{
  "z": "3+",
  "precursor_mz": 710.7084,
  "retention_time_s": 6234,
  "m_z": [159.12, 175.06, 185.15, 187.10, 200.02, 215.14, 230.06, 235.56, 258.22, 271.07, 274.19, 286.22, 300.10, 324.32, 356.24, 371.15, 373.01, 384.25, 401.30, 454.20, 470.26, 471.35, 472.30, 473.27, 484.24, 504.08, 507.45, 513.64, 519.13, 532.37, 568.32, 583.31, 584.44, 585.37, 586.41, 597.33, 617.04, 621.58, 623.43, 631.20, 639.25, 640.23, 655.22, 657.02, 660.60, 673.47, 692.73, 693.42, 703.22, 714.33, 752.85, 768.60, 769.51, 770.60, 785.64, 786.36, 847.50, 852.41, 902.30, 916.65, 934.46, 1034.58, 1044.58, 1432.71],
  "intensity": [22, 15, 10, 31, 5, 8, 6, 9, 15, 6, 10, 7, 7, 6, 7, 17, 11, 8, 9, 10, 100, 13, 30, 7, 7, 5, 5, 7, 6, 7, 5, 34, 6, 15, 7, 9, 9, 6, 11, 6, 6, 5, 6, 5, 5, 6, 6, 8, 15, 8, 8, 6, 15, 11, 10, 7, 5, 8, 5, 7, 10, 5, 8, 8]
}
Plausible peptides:
#1 TLWAILDGTDQM[+15.9949]WLPVVR	99%
Mass error: +2.5 ppm; Matched intensity: 54%; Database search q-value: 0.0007; Protein's organism: Homo sapiens; Precursor neutral mass: 2129.103 Da; Residues whose order the peaks leave open: T1-L2, D7-D10, P15-V16
Fragment assignments: {"y1": 175.06, "y2": 274.19, "y4": 470.26, "y4²⁺": 235.56, "y5": 583.31, "y6": 769.51, "y7": 916.65, "y8": 1044.58, "y12": 1432.71, "b2": 215.14, "b3": 401.30, "b4": 472.30, "b5": 585.37, "y3-NH3": 356.24, "b4-H2O": 454.20, "b8-H2O": 852.41, "a2 or y3²⁺": 187.10, "W immonium": 159.12, "y4 isotope": 471.35, "b4 isotope": 473.27, "y5 isotope": 584.44, "b5 isotope": 586.41}

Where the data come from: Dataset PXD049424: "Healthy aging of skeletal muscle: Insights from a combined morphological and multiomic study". Species: Homo sapiens. Sample details: material: skeletal muscle biopsy; clinical group: healthy (no neuromuscular disorder); extract: whole tissue protein lysate, tryptic digest. Digestion protease: trypsin. Recorded with HCD fragmentation (instrument: Orbitrap Fusion Lumos). Fragment masses are of low resolution, good to about 0.5 m/z.